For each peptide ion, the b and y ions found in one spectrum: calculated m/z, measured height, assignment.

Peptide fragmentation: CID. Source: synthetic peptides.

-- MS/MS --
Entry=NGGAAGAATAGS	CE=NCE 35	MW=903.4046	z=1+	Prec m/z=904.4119
|m/e|I(rel)|assignment|
|---|---|---|
|300.130|1|b4|
|335.156|1|y4|
|371.167|1|b5|
|406.193|1|y5|
|428.189|2|b6|
|477.230|2|y6|
|499.226|6|b7|
|534.252|11|y7|
|570.263|17|b8|
|605.289|12|y8|
|671.311|24|b9|
|676.326|4|y9|
|733.348|8|y10|
|742.348|66|b10|
|790.369|8|y11|
|799.369|100|b11|

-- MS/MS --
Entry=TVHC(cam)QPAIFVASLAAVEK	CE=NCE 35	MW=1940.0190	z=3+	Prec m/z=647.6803
|m/e|I(rel)|assignment|
|---|---|---|
|201.123|1|b2|
|223.634|1|y4++|
|259.153|1|y5++|
|276.155|4|y2|
|313.639|1|b5++|
|338.182|1|b3|
|359.211|1|y7++|
|362.166|1|b6++|
|375.224|9|y3|
|394.729|2|y8++|
|397.684|5|b7++|
|444.263|4|y9++|
|446.261|47|y4|
|454.226|33|b8++|
|498.213|3|b4|
|517.298|69|y5|
|527.761|45|b9++|
|574.340|7|y11++|
|577.295|100|b10++|
|609.858|3|y12++|
|612.813|48|b11++|
|626.271|18|b5|
|630.382|56|y6|
|656.329|8|b12++|
|658.385|4|y13++|
|712.871|17|b13++|
|717.414|56|y7|
|722.414|4|y14++|
|723.324|2|b6|
|748.390|66|b14++|
|783.909|26|b15++|
|788.451|68|y8|
|794.361|10|b7|
|802.429|3|y15++|
|833.443|20|b16++|
|870.959|6|y16++|
|887.520|19|y9|
|897.964|10|b17++|
|907.445|13|b8|
|920.493|1|y17++|
|1034.588|20|y10|
|1054.514|7|b9|
|1147.672|6|y11|
|1153.582|1|b10|
|1218.709|1|y12|
|1224.619|1|b11|
|1311.651|1|b12|
|1495.773|1|b14|

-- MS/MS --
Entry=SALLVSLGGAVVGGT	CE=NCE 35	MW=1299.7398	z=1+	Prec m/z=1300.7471
|m/e|I(rel)|assignment|
|---|---|---|
|385.245|1|b4|
|432.245|1|y5|
|484.313|3|b5|
|503.282|1|y6|
|560.304|1|y7|
|571.345|1|b6|
|617.325|7|y8|
|684.429|5|b7|
|730.409|6|y9|
|741.451|5|b8|
|798.472|5|b9|
|817.441|19|y10|
|869.509|27|b10|
|916.510|14|y11|
|968.578|80|b11|
|1029.594|13|y12|
|1067.646|100|b12|
|1124.667|33|b13|
|1142.678|6|y13|
|1181.689|42|b14|
|1213.715|1|y14|

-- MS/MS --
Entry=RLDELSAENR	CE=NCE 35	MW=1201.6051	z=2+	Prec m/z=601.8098
|m/e|I(rel)|assignment|
|---|---|---|
|175.119|4|y1|
|270.192|6|b2|
|289.162|64|y2|
|314.177|1|b5++|
|357.693|1|b6++|
|385.219|68|b3|
|393.211|1|b7++|
|409.704|1|y7++|
|418.204|2|y3|
|457.733|1|b8++|
|467.217|1|y8++|
|489.242|4|y4|
|514.262|26|b4|
|523.759|1|y9++|
|576.274|10|y5|
|627.346|13|b5|
|689.358|33|y6|
|714.378|11|b6|
|785.415|18|b7|
|818.400|83|y7|
|914.458|100|b8|
|933.427|14|y8|
|1028.501|17|b9|
|1046.511|19|y9|

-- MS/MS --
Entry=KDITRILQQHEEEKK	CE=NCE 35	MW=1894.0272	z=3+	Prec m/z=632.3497
|m/e|I(rel)|assignment|
|---|---|---|
|244.129|3|b2|
|267.150|1|y4++|
|275.208|8|y2|
|307.685|1|b5++|
|357.213|1|b3|
|364.227|1|b6++|
|400.201|1|y6++|
|404.250|3|y3|
|420.769|1|b7++|
|458.261|1|b4|
|464.230|1|y7++|
|484.798|2|b8++|
|528.259|1|y8++|
|533.293|6|y4|
|548.827|2|b9++|
|584.801|3|y9++|
|614.362|8|b5|
|617.357|9|b10++|
|641.344|1|y10++|
|662.336|4|y5|
|681.878|11|b11++|
|719.394|1|y11++|
|727.446|2|b6|
|746.399|23|b12++|
|769.918|9|y12++|
|799.394|6|y6|
|810.921|85|b13++|
|826.460|31|y13++|
|840.530|5|b7|
|874.968|94|b14++|
|883.973|100|y14++|
|927.453|2|y7|
|968.589|4|b8|
|1055.512|1|y8|
|1096.647|3|b9|
|1168.596|1|y9|
|1233.706|1|b10|
|1281.680|1|y10|
|1362.749|1|b11|
|1491.791|1|b12|

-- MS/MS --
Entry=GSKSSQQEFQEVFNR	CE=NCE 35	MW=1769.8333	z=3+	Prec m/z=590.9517
|m/e|I(rel)|assignment|
|---|---|---|
|175.119|2|y1|
|268.153|1|y4++|
|273.156|5|b3|
|288.143|1|b6++|
|289.162|13|y2|
|332.674|1|y5++|
|352.172|3|b7++|
|360.188|2|b4|
|396.704|9|y6++|
|416.693|10|b8++|
|436.230|100|y3|
|447.220|3|b5|
|470.238|24|y7++|
|490.228|33|b9++|
|534.759|4|y8++|
|535.299|55|y4|
|554.257|40|b10++|
|575.278|29|b6|
|598.788|2|y9++|
|618.778|43|b11++|
|662.818|2|y10++|
|664.341|74|y5|
|668.312|88|b12++|
|703.337|9|b7|
|706.334|5|y11++|
|741.847|16|b13++|
|749.850|18|y12++|
|792.400|47|y6|
|798.868|13|b14++|
|813.897|5|y13++|
|832.380|18|b8|
|857.413|1|y14++|
|939.468|13|y7|
|979.448|14|b9|
|1068.511|4|y8|
|1107.506|2|b10|
|1236.549|1|b11|
|1324.628|1|y10|

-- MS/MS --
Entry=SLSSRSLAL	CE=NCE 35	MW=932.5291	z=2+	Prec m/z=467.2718
|m/e|I(rel)|assignment|
|---|---|---|
|132.102|1|y1|
|201.123|27|b2|
|203.139|24|y2|
|266.148|1|b5++|
|288.155|4|b3|
|309.664|1|b6++|
|316.223|2|y3|
|366.206|2|b7++|
|367.214|11|y7++|
|375.187|1|b4|
|401.725|73|b8++|
|403.255|4|y4|
|423.756|2|y8++|
|531.289|6|b5|
|559.356|3|y5|
|618.321|4|b6|
|646.388|8|y6|
|731.405|49|b7|
|733.420|100|y7|
|802.442|51|b8|
|846.504|1|y8|

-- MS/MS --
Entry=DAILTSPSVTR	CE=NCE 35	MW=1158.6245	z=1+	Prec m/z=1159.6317
|m/e|I(rel)|assignment|
|---|---|---|
|375.235|1|y3|
|413.239|1|b4|
|462.267|1|y4|
|514.287|1|b5|
|559.320|6|y5|
|601.319|1|b6|
|646.352|2|y6|
|698.372|1|b7|
|747.400|2|y7|
|785.404|1|b8|
|860.484|1|y8|
|884.472|1|b9|
|973.568|2|y9|
|985.520|1|b10|
|1044.605|100|y10|

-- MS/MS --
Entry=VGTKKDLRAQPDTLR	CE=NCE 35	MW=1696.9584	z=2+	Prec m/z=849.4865
|m/e|I(rel)|assignment|
|---|---|---|
|258.145|1|b3|
|288.203|2|y2|
|386.240|2|b4|
|389.251|62|y3|
|449.777|1|b8++|
|478.767|2|y8++|
|485.296|1|b9++|
|504.278|2|y4|
|514.335|5|b5|
|535.309|62|y9++|
|549.325|2|b10++|
|592.823|8|y10++|
|601.330|17|y5|
|629.362|27|b6|
|655.365|4|b12++|
|656.870|3|y11++|
|705.889|3|b13++|
|720.918|4|y12++|
|729.389|6|y6|
|742.446|6|b7|
|762.431|11|b14++|
|771.442|8|y13++|
|799.952|3|y14++|
|800.426|25|y7|
|898.547|11|b8|
|956.527|1|y8|
|969.584|3|b9|
|1069.611|58|y9|
|1097.643|19|b10|
|1184.638|4|y10|
|1194.695|1|b11|
|1309.722|100|b12|
|1312.733|2|y11|
|1410.770|2|b13|
|1523.854|11|b14|
|1541.876|4|y13|

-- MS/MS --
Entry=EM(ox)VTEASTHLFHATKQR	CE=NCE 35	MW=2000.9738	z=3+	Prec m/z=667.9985
|m/e|I(rel)|assignment|
|---|---|---|
|216.140|1|y3++|
|277.085|3|b2|
|302.182|3|y5++|
|303.178|2|y2|
|370.712|6|y6++|
|376.154|2|b3|
|431.272|3|y3|
|444.246|5|y7++|
|477.201|2|b4|
|500.788|5|y8++|
|501.713|3|b9++|
|532.320|7|y4|
|558.255|3|b10++|
|569.317|10|y9++|
|603.357|11|y5|
|606.244|6|b5|
|619.841|13|y10++|
|631.790|9|b11++|
|663.357|3|y11++|
|677.281|4|b6|
|698.876|86|y12++|
|700.319|7|b12++|
|735.838|3|b13++|
|740.416|6|y6|
|763.397|65|y13++|
|764.313|5|b7|
|786.362|1|b14++|
|813.921|100|y14++|
|850.409|7|b15++|
|863.455|69|y15++|
|865.361|4|b8|
|887.485|5|y7|
|914.438|4|b16++|
|1000.569|2|y8|
|1002.420|1|b9|
|1137.628|1|y9|
|1238.675|1|y10|
|1262.572|1|b11|
|1325.707|1|y11|
|1396.744|1|y12|

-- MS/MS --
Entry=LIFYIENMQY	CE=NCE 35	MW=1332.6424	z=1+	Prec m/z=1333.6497
|m/e|I(rel)|assignment|
|---|---|---|
|374.244|1|b3|
|441.180|1|y3|
|537.307|8|b4|
|555.223|2|y4|
|650.391|15|b5|
|684.266|7|y5|
|779.434|19|b6|
|797.350|7|y6|
|893.477|21|b7|
|960.413|9|y7|
|1024.517|100|b8|
|1107.482|17|y8|
|1152.576|71|b9|